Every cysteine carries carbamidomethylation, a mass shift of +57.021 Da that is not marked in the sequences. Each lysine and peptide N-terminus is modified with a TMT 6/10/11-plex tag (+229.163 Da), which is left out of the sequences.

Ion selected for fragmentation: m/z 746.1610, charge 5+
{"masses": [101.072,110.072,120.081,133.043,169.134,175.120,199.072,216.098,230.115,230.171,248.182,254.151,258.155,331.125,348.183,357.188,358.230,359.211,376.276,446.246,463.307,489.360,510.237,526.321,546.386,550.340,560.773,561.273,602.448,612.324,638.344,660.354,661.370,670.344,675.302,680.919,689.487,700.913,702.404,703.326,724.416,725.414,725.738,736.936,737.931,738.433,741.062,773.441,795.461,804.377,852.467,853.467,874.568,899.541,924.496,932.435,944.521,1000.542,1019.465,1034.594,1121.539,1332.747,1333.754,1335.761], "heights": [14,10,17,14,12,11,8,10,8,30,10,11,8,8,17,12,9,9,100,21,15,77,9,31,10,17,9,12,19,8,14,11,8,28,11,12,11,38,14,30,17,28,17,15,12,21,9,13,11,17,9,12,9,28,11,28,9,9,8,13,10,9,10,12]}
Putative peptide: ESPCTQSQDSCSLQASDSEPVGLCQGSLIK
Match confidence: good
Mods: only the fixed ones
Theoretical neutral mass: 3725.7588 Da
Precursor mass error: +2.6 ppm
Explained intensity: 43%
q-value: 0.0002
Protein match: Fetuin-B (Fetub, Q9QX79)
Position in protein: 214-243
Neutral mass: 3725.769 Da
Order not shown by the fragments: P3-C4, Q8-E19, P20-L23, Q25-G26
What each peak is:
  376.276 y1 +K
  489.360 y2 +I
  602.448 y3 +L
  689.487 y4 +S
  874.568 y6 +QG
  1034.594 y7 +C
  700.913 y11++
  359.211 b1 +E
  446.246 b2 +S
  703.326 b4 +PC
  804.377 b5 +T
  932.435 b6 +Q
  1019.465 b7 +S
  254.151 PVG internal
  331.125 SQD internal
  101.072 imm(Q)
  133.043 imm(C(cam))
  230.171 tag ion

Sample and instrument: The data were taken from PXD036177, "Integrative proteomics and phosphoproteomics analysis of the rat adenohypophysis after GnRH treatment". The sample under study is from Rattus norvegicus. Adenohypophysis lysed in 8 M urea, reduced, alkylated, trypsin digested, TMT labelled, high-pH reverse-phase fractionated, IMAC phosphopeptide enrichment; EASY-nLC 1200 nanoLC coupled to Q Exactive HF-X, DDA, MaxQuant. Sample conditions: material: adenohypophysis; multiplexed conditions: negative control and GnRH (gonadorelin) treated. The peptides come from proteins digested with trypsin. Fragmentation technique: HCD.